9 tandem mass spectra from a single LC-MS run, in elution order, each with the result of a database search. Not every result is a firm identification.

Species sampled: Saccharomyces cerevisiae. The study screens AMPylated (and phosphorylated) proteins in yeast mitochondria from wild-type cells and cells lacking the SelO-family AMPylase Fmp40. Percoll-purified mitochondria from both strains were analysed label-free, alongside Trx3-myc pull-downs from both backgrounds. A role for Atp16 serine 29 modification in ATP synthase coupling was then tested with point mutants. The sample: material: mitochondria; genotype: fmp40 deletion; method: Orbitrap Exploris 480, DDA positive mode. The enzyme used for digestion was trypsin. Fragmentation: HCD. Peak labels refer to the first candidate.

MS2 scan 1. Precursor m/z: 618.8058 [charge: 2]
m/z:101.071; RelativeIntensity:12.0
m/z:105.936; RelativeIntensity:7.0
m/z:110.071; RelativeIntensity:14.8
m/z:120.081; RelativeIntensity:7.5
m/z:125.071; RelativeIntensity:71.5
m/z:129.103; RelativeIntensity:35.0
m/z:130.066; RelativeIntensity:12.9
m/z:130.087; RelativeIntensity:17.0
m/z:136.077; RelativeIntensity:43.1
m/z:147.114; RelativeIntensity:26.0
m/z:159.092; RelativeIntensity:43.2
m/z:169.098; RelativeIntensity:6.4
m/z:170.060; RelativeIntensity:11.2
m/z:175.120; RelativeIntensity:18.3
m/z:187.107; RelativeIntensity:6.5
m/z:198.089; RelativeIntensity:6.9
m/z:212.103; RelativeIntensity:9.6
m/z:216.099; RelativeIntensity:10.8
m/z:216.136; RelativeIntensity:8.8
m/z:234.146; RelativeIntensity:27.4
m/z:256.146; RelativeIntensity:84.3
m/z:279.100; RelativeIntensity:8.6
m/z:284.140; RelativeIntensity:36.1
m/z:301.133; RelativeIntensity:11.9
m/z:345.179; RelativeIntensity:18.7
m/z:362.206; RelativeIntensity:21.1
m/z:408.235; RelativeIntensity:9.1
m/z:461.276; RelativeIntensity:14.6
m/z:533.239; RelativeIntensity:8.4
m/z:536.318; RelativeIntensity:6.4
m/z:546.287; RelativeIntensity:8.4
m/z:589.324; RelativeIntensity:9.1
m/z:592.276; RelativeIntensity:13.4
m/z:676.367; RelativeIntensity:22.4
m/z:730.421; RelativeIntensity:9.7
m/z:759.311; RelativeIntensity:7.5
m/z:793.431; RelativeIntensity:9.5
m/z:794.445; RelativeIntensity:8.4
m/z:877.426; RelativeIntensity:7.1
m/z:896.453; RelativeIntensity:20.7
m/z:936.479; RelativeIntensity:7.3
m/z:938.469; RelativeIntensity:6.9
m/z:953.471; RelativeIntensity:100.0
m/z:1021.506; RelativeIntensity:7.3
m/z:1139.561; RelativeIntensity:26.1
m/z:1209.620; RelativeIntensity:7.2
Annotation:
147.11,y1 +K
234.15,y2 +S
362.21,y3 +Q
461.28,y4 +V
589.32,y5 +Q
676.37,y6 +S
896.45,y8 +GY
953.47,y9 +G
1139.56,y10 +W
284.14,b2 +PW
129.10,y1-H2O
130.09,y1-NH3
216.14,y2-H2O
345.18,y3-NH3
759.31,b7-NH3
256.15,a2
198.09,internal-SQ-H2O
216.10,internal-SQ
301.13,internal-WGG
101.07,imm. Q
136.08,imm. Y
159.09,imm. W
Putative IDs:
1. PWGGYSQVQSK - 0.99
Precursor error: +2.9 ppm

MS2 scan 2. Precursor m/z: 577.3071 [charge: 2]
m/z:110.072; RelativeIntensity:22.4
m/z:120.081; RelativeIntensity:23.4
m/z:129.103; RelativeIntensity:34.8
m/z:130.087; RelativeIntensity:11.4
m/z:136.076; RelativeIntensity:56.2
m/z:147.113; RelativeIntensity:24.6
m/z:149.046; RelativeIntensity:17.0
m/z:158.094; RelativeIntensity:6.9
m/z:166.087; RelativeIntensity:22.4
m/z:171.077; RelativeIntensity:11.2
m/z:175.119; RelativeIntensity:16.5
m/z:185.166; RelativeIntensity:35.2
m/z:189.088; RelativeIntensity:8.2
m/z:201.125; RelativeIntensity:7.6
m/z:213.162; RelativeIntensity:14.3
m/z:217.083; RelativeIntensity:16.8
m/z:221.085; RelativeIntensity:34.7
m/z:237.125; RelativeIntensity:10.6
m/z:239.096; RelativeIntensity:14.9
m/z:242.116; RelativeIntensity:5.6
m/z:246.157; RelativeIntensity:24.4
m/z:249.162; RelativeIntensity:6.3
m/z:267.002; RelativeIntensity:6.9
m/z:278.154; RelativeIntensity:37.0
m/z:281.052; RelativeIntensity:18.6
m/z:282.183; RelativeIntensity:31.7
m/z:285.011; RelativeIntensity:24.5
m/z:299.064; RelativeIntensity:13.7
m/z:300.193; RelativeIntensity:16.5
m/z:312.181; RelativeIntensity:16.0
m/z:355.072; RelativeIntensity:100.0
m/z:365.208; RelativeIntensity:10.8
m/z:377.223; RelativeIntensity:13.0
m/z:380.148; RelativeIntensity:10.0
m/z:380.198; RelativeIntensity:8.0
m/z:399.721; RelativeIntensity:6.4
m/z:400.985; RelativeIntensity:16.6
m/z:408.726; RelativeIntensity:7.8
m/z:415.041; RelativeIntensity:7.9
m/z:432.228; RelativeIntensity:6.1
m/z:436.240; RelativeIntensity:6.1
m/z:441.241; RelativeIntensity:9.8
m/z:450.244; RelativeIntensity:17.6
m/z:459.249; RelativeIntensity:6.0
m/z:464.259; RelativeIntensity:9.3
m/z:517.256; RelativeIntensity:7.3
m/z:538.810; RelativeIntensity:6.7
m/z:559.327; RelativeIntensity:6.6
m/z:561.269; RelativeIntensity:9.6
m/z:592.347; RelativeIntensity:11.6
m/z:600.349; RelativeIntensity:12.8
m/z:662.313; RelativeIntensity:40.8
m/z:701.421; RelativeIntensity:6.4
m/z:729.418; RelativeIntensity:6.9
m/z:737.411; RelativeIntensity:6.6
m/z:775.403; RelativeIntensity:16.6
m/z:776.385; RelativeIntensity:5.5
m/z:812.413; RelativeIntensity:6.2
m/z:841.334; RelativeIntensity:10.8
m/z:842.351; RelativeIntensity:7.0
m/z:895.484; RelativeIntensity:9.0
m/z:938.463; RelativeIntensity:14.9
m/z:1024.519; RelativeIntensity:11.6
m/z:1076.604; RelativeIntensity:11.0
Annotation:
166.09,y1 +F
237.13,y2 +A
812.41,y7
213.16,b2 +VL
592.35,b5 +EHL
729.42,b6 +H
365.21,b6 2+
408.73,b7 2+ +S
459.25,b8 2+ +T
399.72,b7-H2O 2+
450.24,b8-H2O 2+
185.17,a2
110.07,imm. H
120.08,imm. F
Putative IDs:
1. VLEHLHSTAF - 0.90
Precursor error: +6.0 ppm

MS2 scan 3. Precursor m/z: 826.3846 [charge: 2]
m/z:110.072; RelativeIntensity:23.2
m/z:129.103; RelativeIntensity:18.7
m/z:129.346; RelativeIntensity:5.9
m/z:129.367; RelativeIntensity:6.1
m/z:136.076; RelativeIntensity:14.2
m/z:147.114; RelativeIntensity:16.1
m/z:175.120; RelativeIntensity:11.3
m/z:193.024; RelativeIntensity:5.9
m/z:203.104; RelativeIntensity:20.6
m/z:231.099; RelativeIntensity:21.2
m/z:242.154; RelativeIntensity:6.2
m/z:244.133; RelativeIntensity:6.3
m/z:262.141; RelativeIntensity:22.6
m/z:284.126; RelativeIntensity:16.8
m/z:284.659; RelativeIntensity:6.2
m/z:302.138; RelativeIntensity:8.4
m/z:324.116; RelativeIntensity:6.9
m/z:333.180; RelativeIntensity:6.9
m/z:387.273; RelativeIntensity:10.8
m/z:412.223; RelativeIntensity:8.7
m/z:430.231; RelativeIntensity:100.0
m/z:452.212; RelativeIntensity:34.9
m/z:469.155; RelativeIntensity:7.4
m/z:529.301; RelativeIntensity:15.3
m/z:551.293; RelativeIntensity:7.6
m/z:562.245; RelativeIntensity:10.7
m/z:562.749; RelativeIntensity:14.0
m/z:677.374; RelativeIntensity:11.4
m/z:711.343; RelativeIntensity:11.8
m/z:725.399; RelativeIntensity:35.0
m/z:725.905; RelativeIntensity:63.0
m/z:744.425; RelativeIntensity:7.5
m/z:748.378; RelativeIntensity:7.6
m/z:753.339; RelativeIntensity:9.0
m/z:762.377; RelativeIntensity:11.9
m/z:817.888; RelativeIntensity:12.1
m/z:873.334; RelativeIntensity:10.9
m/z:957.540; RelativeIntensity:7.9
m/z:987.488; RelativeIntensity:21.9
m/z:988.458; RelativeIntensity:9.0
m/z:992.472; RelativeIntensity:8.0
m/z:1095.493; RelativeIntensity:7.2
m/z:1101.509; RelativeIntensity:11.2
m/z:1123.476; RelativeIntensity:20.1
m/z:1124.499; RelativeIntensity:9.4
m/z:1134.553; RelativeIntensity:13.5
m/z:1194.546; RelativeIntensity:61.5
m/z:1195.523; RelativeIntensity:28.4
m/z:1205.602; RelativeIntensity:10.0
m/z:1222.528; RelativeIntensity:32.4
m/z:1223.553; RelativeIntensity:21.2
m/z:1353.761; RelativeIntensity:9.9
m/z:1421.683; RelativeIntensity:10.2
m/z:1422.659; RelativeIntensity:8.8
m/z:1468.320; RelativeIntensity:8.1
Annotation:
147.11,y1 +K
262.14,y2 +D
333.18,y3 +A
430.23,y4 +P
529.30,y5 +V
987.49,y9
1134.55,y10 +F
1205.60,y11 +A
1421.68,y13 +TD
711.34,y13 2+
231.10,b2 +TE
873.33,b8
1123.48,b10 +IH
562.25,b10 2+
1222.53,b11 +V
753.34,b14 2+ +PAD
129.10,y1-H2O
244.13,y2-H2O
412.22,y4-H2O
203.10,a2
1194.55,a11
817.89,p-NH3 2+
284.13,internal-PAD
110.07,imm. H
562.75,b10 2+ 13C
Putative IDs:
1. TETDAFGEIHVPADK with a sodium ion in place of a proton (+21.982 Da) (unlocalised) - 0.90

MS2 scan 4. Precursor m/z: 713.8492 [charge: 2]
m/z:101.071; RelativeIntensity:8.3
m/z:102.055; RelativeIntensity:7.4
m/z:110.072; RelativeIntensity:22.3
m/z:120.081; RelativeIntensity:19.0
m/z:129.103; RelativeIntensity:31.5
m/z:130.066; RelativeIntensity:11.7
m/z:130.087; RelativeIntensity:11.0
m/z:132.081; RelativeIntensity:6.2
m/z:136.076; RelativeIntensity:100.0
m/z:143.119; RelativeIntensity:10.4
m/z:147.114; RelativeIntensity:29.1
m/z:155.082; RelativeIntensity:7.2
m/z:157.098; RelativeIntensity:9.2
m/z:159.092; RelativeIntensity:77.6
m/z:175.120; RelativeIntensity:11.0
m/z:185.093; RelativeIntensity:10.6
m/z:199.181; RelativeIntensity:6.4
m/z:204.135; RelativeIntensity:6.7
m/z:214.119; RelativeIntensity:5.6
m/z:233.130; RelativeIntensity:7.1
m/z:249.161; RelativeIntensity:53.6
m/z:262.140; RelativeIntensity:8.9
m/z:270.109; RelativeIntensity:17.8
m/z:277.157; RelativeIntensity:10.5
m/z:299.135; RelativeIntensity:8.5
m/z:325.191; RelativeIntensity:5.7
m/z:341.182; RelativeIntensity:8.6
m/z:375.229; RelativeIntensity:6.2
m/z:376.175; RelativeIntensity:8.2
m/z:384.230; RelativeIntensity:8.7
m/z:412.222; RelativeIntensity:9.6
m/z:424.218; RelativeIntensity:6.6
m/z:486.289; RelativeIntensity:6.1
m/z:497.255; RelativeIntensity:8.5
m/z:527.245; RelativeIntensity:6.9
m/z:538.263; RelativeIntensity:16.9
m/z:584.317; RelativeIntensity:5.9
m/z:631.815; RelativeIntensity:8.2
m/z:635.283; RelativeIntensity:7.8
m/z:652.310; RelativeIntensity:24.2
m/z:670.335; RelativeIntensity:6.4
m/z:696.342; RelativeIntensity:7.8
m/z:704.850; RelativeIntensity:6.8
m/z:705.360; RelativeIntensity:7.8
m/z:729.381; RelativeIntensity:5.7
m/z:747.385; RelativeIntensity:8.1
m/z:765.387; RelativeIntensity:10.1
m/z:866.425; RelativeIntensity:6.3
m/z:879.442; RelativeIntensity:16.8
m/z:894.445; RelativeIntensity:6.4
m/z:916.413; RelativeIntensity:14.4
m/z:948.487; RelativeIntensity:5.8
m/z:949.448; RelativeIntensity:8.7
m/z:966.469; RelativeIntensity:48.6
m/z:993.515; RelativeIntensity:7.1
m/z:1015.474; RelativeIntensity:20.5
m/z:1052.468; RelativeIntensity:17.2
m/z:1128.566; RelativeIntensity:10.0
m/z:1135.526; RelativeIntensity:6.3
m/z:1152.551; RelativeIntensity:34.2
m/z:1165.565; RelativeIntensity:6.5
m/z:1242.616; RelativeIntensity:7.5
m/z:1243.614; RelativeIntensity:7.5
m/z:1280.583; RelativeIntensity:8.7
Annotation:
147.11,y1 +K
262.14,y2 +D
375.23,y3 +L
916.41,y8
1015.47,y9 +V
1128.57,y10 +I
1242.62,y11 +N
670.34,y12 2+ +P
185.09,b2 +SP
299.14,b3 +N
412.22,b4 +I
729.38,b7 +VFA
1052.47,b10 +DAD(+21.98)
1165.57,b11 +L
1280.58,b12 +D
129.10,y1-H2O
130.09,y1-NH3
376.18,y7-H2O 2+
157.10,a2
704.85,p-H2O 2+
325.19,internal-PNI
120.08,imm. F
1243.61,y11 13C
Putative IDs:
1. SPNIVFADADLDK with a sodium ion in place of a proton (+21.982 Da); the site is not settled - 0.90

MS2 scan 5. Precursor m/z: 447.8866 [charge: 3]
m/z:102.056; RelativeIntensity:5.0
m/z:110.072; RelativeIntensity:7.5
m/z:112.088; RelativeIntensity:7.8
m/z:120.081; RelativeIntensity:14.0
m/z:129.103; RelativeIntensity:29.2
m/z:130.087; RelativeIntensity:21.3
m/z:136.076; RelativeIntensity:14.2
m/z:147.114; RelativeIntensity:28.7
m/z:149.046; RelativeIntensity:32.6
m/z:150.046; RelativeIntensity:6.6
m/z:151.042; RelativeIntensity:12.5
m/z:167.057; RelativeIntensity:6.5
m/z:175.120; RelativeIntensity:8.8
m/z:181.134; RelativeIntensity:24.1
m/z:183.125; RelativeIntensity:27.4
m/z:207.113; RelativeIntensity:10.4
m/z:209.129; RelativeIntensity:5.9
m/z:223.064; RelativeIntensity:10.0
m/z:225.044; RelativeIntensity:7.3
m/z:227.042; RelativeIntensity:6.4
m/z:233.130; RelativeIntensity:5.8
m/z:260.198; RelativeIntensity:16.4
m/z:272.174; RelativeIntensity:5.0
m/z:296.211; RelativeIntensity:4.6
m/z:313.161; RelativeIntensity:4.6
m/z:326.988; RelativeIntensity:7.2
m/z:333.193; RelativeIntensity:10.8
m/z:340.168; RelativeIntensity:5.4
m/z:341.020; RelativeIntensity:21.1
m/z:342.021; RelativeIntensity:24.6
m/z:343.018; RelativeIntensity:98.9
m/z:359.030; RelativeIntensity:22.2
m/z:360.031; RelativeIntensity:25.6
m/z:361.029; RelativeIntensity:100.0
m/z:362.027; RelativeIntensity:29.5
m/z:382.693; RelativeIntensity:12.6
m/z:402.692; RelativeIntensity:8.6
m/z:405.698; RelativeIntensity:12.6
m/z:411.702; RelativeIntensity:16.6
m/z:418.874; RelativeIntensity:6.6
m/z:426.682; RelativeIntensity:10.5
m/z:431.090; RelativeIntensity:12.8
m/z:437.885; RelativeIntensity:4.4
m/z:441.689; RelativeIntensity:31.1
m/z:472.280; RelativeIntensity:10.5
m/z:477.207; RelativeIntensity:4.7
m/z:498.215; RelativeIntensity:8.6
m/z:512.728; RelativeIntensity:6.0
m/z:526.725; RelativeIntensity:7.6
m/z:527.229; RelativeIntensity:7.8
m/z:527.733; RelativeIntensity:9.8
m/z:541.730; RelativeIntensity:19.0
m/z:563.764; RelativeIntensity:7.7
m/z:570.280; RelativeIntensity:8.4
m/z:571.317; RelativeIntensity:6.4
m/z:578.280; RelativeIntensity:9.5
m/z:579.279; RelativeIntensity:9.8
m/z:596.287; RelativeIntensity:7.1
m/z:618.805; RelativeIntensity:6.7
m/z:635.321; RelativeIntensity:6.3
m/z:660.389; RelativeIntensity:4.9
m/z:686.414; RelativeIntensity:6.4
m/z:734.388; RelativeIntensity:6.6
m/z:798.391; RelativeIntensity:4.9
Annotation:
147.11,y1 +K
260.20,y2 +L
579.28,y10 2+
418.87,y11 3+ +P
129.10,y1-H2O
130.09,y1-NH3
570.28,y10-H2O 2+
618.81,y11-H2O 2+
102.06,imm. E
120.08,imm. F
Putative IDs:
1. SPNIVFADAELK with a calcium ion in place of two protons (+37.947 Da) (unlocalised) - 0.40
2. none of these - 0.60

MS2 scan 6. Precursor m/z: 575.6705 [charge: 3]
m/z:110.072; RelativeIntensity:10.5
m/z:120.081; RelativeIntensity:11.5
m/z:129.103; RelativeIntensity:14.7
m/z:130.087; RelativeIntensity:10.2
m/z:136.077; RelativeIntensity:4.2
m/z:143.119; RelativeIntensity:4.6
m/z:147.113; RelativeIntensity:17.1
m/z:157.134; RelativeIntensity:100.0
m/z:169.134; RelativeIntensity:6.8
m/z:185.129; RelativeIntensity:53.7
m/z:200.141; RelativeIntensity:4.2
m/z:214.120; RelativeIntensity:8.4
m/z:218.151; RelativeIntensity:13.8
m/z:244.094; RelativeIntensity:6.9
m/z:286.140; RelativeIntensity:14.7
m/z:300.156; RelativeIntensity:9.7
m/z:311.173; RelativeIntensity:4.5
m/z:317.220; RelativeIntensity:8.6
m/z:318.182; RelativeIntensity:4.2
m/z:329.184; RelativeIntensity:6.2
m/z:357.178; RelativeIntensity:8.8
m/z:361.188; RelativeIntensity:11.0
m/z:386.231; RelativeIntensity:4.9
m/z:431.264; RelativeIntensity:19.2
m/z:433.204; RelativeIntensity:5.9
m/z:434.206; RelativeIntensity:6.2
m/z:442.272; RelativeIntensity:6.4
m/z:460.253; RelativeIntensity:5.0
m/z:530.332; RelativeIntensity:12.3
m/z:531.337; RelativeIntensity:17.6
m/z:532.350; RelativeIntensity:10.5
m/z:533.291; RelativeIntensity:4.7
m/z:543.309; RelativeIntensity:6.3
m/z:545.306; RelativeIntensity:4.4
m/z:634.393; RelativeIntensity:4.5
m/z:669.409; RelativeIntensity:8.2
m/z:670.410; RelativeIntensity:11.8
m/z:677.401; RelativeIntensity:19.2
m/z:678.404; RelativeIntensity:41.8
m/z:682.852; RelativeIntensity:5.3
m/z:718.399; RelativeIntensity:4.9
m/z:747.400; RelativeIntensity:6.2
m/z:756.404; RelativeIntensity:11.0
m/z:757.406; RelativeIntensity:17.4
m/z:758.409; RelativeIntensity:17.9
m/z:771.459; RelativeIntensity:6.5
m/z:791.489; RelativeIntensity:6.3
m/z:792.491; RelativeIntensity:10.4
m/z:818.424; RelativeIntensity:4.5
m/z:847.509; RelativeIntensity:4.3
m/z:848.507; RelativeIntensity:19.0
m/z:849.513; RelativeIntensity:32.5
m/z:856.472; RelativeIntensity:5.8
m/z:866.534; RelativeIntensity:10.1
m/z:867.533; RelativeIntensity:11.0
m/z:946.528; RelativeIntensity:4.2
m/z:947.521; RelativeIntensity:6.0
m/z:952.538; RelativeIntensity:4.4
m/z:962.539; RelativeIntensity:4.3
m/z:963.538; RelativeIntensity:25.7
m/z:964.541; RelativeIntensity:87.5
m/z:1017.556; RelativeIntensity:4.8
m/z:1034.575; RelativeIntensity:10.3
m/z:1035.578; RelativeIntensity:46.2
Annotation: none made
Putative IDs: unidentified

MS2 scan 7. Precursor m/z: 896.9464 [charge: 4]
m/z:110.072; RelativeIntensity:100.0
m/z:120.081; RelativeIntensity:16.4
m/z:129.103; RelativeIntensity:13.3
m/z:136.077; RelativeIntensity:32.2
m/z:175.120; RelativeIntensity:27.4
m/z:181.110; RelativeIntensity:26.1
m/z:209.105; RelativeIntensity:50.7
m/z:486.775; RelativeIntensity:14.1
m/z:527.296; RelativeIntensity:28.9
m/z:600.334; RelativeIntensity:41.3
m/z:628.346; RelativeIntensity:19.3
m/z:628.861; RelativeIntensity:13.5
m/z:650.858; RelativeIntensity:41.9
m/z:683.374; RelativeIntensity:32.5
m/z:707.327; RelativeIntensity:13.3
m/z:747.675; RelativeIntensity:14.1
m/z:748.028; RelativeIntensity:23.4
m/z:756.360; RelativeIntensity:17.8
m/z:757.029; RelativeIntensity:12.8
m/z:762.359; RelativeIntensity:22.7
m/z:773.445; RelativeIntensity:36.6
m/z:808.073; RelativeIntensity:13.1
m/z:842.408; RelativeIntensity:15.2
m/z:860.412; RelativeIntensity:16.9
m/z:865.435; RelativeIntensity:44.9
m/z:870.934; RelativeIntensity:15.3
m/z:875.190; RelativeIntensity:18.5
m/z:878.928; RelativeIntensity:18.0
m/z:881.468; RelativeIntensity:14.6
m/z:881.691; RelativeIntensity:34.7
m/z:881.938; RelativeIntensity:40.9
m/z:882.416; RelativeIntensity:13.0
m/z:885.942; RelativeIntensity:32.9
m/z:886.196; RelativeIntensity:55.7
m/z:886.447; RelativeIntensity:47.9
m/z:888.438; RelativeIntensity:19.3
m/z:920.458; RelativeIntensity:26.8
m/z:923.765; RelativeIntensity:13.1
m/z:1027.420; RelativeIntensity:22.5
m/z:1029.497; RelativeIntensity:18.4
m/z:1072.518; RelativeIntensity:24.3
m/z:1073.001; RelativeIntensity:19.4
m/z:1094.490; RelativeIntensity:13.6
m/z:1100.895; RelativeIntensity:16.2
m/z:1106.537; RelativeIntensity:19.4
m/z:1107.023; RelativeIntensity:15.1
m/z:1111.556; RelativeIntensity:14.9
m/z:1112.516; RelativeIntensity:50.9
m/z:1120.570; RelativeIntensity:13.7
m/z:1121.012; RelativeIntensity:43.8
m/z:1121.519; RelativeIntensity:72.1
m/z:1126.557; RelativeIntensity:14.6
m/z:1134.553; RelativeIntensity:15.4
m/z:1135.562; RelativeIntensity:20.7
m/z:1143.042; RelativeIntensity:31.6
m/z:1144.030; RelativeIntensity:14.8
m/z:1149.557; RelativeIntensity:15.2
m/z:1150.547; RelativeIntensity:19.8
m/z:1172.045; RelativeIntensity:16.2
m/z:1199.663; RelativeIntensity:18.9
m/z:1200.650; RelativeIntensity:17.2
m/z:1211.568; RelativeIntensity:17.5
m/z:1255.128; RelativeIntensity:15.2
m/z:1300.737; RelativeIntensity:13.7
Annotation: none made
Putative IDs: unassigned

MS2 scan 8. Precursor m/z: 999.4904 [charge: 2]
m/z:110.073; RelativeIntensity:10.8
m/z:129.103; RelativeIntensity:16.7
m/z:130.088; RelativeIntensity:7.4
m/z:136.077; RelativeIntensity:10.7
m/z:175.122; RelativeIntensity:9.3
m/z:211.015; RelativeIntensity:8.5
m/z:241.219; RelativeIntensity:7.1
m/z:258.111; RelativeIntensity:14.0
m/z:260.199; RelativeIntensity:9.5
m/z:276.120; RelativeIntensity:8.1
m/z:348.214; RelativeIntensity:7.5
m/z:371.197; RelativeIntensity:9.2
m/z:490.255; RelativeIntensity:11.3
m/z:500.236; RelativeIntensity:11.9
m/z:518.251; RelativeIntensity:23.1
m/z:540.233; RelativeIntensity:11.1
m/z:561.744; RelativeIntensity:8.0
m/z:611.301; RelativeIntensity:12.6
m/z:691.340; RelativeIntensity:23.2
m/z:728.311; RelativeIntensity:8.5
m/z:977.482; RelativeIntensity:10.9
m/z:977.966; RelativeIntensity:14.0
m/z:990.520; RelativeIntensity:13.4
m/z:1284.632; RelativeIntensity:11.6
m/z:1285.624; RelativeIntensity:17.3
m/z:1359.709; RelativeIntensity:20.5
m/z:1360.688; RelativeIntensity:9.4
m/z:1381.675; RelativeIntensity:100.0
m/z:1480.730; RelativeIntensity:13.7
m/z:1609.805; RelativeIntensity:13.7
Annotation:
260.20,y2 +LK
1284.63,y12
1381.68,y13 +P
691.34,y13 2+
1480.73,y14 +V
1609.81,y15 +E
276.12,b3 +STS
518.25,b5 +IE
129.10,y1-H2O
130.09,y1-NH3
258.11,b3-H2O
371.20,b4-H2O
500.24,b5-H2O
490.26,a5
Putative IDs:
1. STSIEVPPMAESLTEGSLK plus a sodium ion in place of a proton (+21.982 Da), site not determined - 0.40
2. none of these - 0.60

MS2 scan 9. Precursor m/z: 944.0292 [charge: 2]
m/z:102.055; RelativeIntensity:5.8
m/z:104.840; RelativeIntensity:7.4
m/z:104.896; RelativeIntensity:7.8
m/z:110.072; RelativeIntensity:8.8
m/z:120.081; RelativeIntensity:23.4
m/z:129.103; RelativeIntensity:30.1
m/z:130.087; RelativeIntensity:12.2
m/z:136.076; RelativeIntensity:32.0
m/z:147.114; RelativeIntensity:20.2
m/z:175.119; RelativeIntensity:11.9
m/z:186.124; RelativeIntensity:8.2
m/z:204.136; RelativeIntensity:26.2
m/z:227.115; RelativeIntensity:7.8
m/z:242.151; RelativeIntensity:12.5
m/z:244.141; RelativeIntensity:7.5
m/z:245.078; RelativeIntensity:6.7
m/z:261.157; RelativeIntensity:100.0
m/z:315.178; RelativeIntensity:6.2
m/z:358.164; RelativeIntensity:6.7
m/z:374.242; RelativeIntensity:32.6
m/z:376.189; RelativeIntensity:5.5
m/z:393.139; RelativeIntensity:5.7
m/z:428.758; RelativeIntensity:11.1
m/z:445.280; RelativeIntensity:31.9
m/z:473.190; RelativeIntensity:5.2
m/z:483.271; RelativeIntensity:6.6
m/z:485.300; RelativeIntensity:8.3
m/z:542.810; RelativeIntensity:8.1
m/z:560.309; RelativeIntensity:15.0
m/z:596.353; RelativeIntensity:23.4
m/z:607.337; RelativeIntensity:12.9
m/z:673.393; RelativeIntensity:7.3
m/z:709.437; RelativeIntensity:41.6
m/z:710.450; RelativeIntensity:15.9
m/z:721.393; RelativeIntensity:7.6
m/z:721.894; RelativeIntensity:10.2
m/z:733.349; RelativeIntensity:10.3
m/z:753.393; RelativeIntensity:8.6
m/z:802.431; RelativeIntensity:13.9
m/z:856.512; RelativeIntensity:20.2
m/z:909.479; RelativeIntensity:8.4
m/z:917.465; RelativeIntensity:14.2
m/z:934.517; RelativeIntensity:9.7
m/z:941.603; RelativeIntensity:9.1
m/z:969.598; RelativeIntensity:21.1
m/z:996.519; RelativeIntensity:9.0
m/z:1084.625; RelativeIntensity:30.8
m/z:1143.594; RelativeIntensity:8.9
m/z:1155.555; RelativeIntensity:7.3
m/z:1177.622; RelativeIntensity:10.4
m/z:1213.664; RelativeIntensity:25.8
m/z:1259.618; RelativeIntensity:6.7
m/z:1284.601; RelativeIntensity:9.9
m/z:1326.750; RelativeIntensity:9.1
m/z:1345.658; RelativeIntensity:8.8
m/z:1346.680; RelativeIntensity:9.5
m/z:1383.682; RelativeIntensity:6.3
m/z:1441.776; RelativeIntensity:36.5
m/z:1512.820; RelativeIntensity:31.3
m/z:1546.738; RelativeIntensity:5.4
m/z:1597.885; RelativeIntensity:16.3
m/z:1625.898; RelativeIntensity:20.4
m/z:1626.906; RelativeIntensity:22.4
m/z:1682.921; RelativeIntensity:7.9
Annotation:
147.11,y1 +K
204.14,y2 +G
261.16,y3 +G
374.24,y4 +I
445.28,y5 +A
560.31,y6 +D
673.39,y7 +L
802.43,y8 +E
917.47,y9 +D
1177.62,y11 +FI
244.14,b2 +SR
315.18,b3 +A
483.27,b5 +PA
596.35,b6 +I
709.44,b7 +I
856.51,b8 +F
969.60,b9 +I
485.30,b9 2+
1084.63,b10 +D
542.81,b10 2+
1213.66,b11 +E
607.34,b11 2+
1326.75,b12 +L
1441.78,b13 +D
721.39,b13 2+
1512.82,b14 +A
1625.90,b15 +I
1682.92,b16 +G
129.10,y1-H2O
130.09,y1-NH3
186.12,y2-H2O
227.12,b2-NH3
941.60,a9
934.52,p-H2O 2+
242.15,internal-AIG
245.08,internal-DE
358.16,internal-IDE
376.19,internal-FID
473.19,internal-DELD
102.06,imm. E
120.08,imm. F
721.89,b13 2+ 13C
1626.91,b15 13C
Putative IDs:
1. SRAPAIIFIDELDAIGGK selected as M+1 - 0.99